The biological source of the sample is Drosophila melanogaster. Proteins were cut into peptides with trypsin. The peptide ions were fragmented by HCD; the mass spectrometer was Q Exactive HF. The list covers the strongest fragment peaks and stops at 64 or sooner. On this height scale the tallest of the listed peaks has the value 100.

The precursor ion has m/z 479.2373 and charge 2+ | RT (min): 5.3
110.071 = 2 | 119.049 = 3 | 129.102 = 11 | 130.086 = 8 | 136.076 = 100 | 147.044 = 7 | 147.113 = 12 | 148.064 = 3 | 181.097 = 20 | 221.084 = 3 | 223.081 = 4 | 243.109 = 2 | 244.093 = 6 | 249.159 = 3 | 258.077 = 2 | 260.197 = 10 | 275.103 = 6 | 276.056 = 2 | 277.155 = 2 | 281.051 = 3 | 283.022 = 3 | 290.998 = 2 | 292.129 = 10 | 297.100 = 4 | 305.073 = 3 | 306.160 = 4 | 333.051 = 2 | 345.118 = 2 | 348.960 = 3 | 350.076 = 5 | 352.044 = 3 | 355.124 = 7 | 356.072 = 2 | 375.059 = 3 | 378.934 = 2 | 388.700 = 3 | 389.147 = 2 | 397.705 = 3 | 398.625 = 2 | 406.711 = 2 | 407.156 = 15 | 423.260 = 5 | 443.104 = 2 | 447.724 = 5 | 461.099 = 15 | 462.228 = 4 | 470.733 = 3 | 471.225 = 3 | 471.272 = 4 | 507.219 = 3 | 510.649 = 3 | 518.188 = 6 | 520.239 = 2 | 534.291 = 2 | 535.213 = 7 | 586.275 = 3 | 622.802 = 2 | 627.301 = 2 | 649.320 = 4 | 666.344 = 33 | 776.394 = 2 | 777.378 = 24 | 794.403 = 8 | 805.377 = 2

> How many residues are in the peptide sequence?
7 amino acid residues.

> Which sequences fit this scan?
YQNEYIK
Conf.: almost certain, 99%
Alternatives: -

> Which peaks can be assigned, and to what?
mz,ion
129.102,y1-H2O
130.086,y1-NH3
136.076,Y immonium
147.113,y1
243.109,int(QN)
244.093,int(NE)
249.159,int(YI-CO)
260.197,y2
275.103,b2-NH3
277.155,int(YI)
292.129,b2
388.700,y6-H2O++
389.147,b3-NH3
397.705,y6++
407.156,int(NEY)
423.260,y3
507.219,a4
518.188,b4-NH3
520.239,int(NEYI)
534.291,y4-H2O
535.213,b4
649.320,y5-NH3
666.344,y5
776.394,y6-H2O
777.378,y6-NH3
794.403,y6

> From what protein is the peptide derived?
Large ribosomal subunit protein uL30 (RpL7, P32100), residues 60 to 66.

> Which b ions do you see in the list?
b2 and b4.

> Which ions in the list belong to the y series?
y1, y2, y3, y5 and y6.

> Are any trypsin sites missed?
None were missed.